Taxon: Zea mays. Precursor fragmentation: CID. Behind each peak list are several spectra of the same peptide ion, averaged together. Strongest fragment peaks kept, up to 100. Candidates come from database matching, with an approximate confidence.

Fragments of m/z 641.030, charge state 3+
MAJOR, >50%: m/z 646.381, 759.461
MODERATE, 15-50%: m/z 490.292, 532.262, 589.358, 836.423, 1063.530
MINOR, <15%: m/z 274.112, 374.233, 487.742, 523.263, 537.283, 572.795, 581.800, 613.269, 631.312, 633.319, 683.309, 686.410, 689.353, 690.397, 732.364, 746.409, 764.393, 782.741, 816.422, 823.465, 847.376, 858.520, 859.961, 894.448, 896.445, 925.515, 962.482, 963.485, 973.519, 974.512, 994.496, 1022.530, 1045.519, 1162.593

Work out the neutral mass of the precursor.
Mass (neutral) 1920.068 Da, computed as (m/z − 1.00728) × 3.

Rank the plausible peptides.
APVIDHLSETVLGVTTIR - firm

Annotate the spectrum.
y4: 490.29
y5 +V: 589.36
y6 +G: 646.38
y7 +L: 759.46
y8 +V: 858.52
y17^2: 925.52
b7: 746.41
b9 +SE: 962.48
b10 +T: 1063.53
b10^2: 532.26
b11 +V: 1162.59
b11^2: 581.80
b10-18: 1045.52
b10-18^2: 523.26
b11-18^2: 572.80

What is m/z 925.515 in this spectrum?
For m/z 925.515, the assignment is y17^2: the last 17 residues (PVIDHLSETVLGVTTIR), charge 2+.

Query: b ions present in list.
b7, b9, b10 and b11.